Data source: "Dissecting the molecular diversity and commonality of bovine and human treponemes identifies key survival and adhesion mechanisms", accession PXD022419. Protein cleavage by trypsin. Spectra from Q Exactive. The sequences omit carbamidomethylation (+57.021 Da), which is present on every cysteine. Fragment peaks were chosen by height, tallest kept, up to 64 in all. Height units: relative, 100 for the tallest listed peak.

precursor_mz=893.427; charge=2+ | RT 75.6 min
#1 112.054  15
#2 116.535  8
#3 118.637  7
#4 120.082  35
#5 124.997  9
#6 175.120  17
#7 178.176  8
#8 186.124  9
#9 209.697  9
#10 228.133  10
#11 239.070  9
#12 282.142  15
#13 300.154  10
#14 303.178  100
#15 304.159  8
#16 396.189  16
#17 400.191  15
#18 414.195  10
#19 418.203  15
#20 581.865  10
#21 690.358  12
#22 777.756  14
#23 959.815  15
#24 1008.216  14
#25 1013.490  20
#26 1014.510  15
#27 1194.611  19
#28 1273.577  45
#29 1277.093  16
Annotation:
| m/z | ion |
|---|---|
| 303.178 | y3 |
| 1273.577 | y11 |
| 120.082 | imm. F |
| 1013.490 | y9 |
| 175.120 | y1 |
| 396.189 | b4-H2O |
| 282.142 | b3-H2O |
| 400.191 | y4-H2O |
| 418.203 | y4 |
| 414.195 | b4 |
| 300.154 | b3 |
| 228.133 | internal LN |
Rank 1: EGLNVMEFFISTN[+0.9840]GAR [0.85]
PTMs: deamidation on N13; Molecular formula: C78H120N20O26S; Calculated mass: 1784.8403 Da; Matched intensity: 61%; Bonds covered: 7 of 15; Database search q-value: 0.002; Observed mass: 1784.839 Da